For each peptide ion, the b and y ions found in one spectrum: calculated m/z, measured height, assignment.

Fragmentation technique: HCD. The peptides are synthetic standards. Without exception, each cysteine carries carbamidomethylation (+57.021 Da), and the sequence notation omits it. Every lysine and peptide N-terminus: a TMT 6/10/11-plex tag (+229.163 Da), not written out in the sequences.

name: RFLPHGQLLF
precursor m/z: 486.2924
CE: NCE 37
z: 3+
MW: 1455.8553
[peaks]
166.086;120 [y1]
279.170;30 [y2]
323.716;20 [b3^2+]
372.242;40 [b4^2+]
386.271;10 [b1]
440.771;150 [b5^2+]
469.282;440 [b6^2+]
520.313;30 [y4]
533.311;999 [b7^2+]
589.853;100 [b8^2+]
646.424;60 [b3]
743.477;10 [b4]
880.535;20 [b5]
937.557;40 [b6]
$$$$

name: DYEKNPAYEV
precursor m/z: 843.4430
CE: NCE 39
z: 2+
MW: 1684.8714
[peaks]
118.086;20 [y1]
247.129;10 [y2]
345.197;500 [b1]
410.192;20 [y3]
508.260;140 [b2]
554.806;999 [b5^2+]
578.282;40 [y5]
603.332;390 [b6^2+]
637.303;250 [b3]
638.851;519 [b7^2+]
720.382;140 [b8^2+]
784.904;90 [b9^2+]
994.561;40 [b4]
1108.604;70 [b5]
1341.689;10 [y9]
$$$$

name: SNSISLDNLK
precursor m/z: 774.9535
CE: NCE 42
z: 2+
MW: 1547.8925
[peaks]
317.202;490 [b1]
376.276;999 [y1]
431.245;450 [b2]
489.360;310 [y2]
518.277;889 [b3]
603.403;569 [y3]
631.361;370 [b4]
718.393;430 [b5]
831.514;140 [y5]
918.546;180 [y6]
946.504;330 [b7]
1031.630;40 [y7]
1060.547;160 [b8]
1118.662;30 [y8]
1173.631;40 [b9]
1232.705;20 [y9]
$$$$

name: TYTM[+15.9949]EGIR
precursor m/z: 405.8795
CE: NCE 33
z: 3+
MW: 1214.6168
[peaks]
175.119;250 [y1]
288.203;40 [y2]
311.155;30 [y5^2+]
345.224;380 [y3]
361.679;70 [y6^2+]
474.267;599 [y4]
494.281;999 [b2]
595.329;100 [b3]
621.302;180 [y5]
722.350;80 [y6]
$$$$

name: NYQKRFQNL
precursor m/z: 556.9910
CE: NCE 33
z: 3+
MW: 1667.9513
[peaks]
132.102;167 [y1]
246.145;350 [y2]
344.213;549 [b1]
496.800;999 [b4^2+]
507.276;300 [b2]
517.819;100 [y6^2+]
574.851;200 [b5^2+]
581.848;150 [y7^2+]
635.335;100 [b3]
648.385;183 [b6^2+]
663.380;283 [y8^2+]
712.414;117 [b7^2+]
$$$$

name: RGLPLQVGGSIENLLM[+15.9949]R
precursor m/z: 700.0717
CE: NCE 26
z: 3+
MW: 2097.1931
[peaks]
278.692;30 [b3^2+]
322.154;70 [y2]
327.218;20 [b4^2+]
383.760;100 [b5^2+]
435.238;90 [y3]
447.790;999 [b6^2+]
452.750;40 [y7^2+]
497.324;889 [b7^2+]
524.776;20 [y9^2+]
525.835;400 [b8^2+]
548.323;40 [y4]
553.287;70 [y10^2+]
554.345;190 [b9^2+]
556.377;50 [b3]
597.861;330 [b10^2+]
602.821;90 [y11^2+]
654.404;330 [b11^2+]
662.365;200 [y5]
718.925;280 [b12^2+]
766.514;60 [b5]
771.919;30 [y14^2+]
775.946;100 [b13^2+]
791.408;230 [y6]
832.488;110 [b14^2+]
889.030;90 [b15^2+]
894.572;100 [b6]
904.492;50 [y7]
962.548;50 [b16^2+]
991.524;50 [y8]
993.641;60 [b7]
1048.546;90 [y9]
1105.567;200 [y10]
1204.635;80 [y11]
$$$$

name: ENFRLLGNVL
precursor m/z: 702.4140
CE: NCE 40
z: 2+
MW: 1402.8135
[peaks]
132.102;138 [y1]
231.170;298 [y2]
359.213;404 [b1]
445.258;159 [b5^2+]
473.256;500 [b2]
501.800;64 [b6^2+]
530.311;117 [b7^2+]
587.333;999 [b8^2+]
620.324;308 [b3]
636.867;170 [b9^2+]
889.509;85 [b5]
931.572;96 [y8]
1045.615;266 [y9]
1059.615;117 [b7]
1173.658;159 [b8]
$$$$

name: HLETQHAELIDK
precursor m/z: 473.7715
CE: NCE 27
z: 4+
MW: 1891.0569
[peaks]
246.155;40 [y2^2+]
302.697;20 [y3^2+]
305.182;60 [b3^2+]
325.845;40 [b6^3+]
349.524;100 [b7^3+]
367.229;80 [b1]
376.276;360 [y1]
392.538;579 [b8^3+]
430.233;260 [b9^3+]
467.928;30 [b10^3+]
480.313;20 [b2]
488.264;140 [b6^2+]
491.303;999 [y2]
506.270;40 [b11^3+]
523.783;130 [b7^2+]
588.304;869 [b8^2+]
604.387;210 [y3]
642.361;30 [y9^2+]
644.846;679 [b9^2+]
701.388;20 [b10^2+]
706.883;30 [y10^2+]
717.471;60 [y4]
838.462;40 [b5]
846.513;20 [y5]
$$$$

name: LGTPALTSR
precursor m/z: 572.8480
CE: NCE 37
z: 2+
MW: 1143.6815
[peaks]
175.119;949 [y1]
262.151;110 [y2]
343.254;430 [b1]
363.199;90 [y3]
400.276;250 [b2]
476.283;60 [y4]
501.323;719 [b3]
547.320;40 [y5]
598.376;20 [b4]
644.373;509 [y6]
669.413;999 [b5]
745.420;110 [y7]
782.497;500 [b6]
802.442;779 [y8]
883.545;170 [b7]
$$$$

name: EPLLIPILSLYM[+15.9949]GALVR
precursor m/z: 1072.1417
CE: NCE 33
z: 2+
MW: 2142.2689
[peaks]
175.119;126 [y1]
274.187;13 [y2]
359.213;999 [b1]
456.266;101 [b2]
458.309;13 [y4]
515.330;51 [y5]
569.350;354 [b3]
682.434;885 [b4]
795.518;822 [b5]
825.429;13 [y7]
892.570;13 [b6]
1025.545;38 [y9]
1118.739;38 [b8]
1138.629;25 [y10]
1205.771;38 [b9]
1318.855;25 [b10]
1348.766;468 [y12]
1461.850;89 [y13]
1574.934;38 [y14]
1785.071;139 [y16]
$$$$

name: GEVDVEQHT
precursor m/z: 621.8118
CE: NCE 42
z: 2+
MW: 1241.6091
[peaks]
257.124;100 [y2]
287.192;20 [b1]
416.234;150 [b2]
515.303;80 [b3]
630.330;999 [b4]
729.398;270 [b5]
858.441;340 [b6]
986.499;110 [b7]
$$$$

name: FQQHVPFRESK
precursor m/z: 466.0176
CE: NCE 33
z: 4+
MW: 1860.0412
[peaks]
331.529;10 [y6^3+]
376.276;10 [y1]
377.239;30 [b1]
385.711;230 [b4^2+]
410.238;20 [y8^3+]
435.245;40 [b5^2+]
448.264;20 [y5^2+]
463.308;20 [y2]
496.790;999 [y6^2+]
505.297;70 [b2]
546.324;180 [y7^2+]
592.350;20 [y3]
614.854;60 [y8^2+]
633.356;150 [b3]
770.415;20 [b4]
$$$$

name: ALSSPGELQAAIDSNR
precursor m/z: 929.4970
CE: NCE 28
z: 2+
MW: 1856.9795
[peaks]
175.119;300 [y1]
301.207;440 [b1]
376.194;999 [y3]
414.291;450 [b2]
491.221;110 [y4]
501.323;400 [b3]
588.355;559 [b4]
604.305;170 [y5]
635.823;50 [y12^2+]
675.342;60 [y6]
746.379;100 [y7]
871.472;240 [b7]
984.556;90 [b8]
987.522;150 [y9]
1112.615;100 [b9]
1183.652;70 [b10]
1254.689;110 [b11]
1270.639;529 [y12]
1357.671;190 [y13]
1367.773;70 [b12]
1444.703;280 [y14]
1482.800;250 [b13]
1557.787;110 [y15]
$$$$